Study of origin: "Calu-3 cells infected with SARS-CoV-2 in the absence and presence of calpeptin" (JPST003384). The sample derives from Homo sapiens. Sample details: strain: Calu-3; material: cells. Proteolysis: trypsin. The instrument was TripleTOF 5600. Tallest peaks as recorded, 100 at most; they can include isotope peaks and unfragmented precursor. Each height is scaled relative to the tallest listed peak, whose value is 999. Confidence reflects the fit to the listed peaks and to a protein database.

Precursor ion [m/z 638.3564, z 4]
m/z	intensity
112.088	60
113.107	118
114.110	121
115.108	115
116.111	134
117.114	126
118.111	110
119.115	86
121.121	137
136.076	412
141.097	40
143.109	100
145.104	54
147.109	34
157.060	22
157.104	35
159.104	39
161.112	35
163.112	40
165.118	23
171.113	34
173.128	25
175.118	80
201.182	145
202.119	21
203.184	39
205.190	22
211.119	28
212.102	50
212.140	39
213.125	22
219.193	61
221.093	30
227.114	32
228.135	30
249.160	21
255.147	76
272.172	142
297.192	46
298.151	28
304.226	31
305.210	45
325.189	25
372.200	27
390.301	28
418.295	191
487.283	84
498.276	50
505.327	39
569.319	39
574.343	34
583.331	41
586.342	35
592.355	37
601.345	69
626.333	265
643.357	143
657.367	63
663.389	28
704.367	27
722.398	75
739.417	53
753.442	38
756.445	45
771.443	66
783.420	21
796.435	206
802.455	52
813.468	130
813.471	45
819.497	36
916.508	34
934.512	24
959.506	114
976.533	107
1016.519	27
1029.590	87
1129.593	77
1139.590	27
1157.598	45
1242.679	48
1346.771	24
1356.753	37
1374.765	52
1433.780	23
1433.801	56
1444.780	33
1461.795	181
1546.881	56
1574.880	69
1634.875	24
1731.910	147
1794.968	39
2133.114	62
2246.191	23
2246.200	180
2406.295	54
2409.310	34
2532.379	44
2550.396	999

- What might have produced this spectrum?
  [iTRAQ8plex]-LSSARPGGLGSSSLYGLGASRPR
P(correct): 99%

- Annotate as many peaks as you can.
  112.088 is immonium R-17, 113.107 is reporter, 114.110 is reporter, 115.108 is reporter, 116.111 is reporter, 117.114 is reporter, 118.111 is reporter, 119.115 is reporter, 121.121 is reporter, 136.076 is immonium Y, 171.113 is GL internal, 175.118 is y(1), 212.102 is PGG internal, 221.093 is YG internal, 228.135 is GGL internal, 255.147 is y(2)-17, 272.172 is y(2), 305.210 is cleaved tag, 325.189 is PGGL internal, 372.200 is GASR internal, 390.301 is a(1), 418.295 is b(1), 487.283 is b(7)^2+, 498.276 is y(4)-17, 505.327 is b(2), 569.319 is y(5)-17, 574.343 is b(3)-18, 586.342 is y(5), 592.355 is b(3), 626.333 is y(6)-17, 643.357 is y(6), 663.389 is b(4), 704.367 is y(14)^2+, 722.398 is b(13)-18^2+, 739.417 is y(7)-17, 756.445 is y(7), 796.435 is y(8)-17, 813.468 is y(8), 819.497 is b(5), 959.506 is y(9)-17, 976.533 is y(9), 1346.771 is a(12), 1356.753 is b(12)-18, 1374.765 is b(12), 1433.801 is a(13), 1444.780 is b(13)-17, 1461.795 is b(13), 1546.881 is a(14), 1574.880 is b(14), 1634.875 is y(17), 1731.910 is y(18), 1794.968 is b(16), 2133.114 is y(22), 2550.396 is prec

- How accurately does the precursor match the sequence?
  That is an error of -0.6 ppm, since the calculated m/z is 638.3568.

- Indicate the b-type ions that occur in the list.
  b1, b2, b3, b4, b5, b7, b12, b13, b14 and b16.

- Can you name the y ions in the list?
  y1, y2, y5, y6, y7, y8, y9, y14, y17, y18 and y22.

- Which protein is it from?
  Keratin, type II cytoskeletal 7 (KRT7, P08729), residues 26 to 48.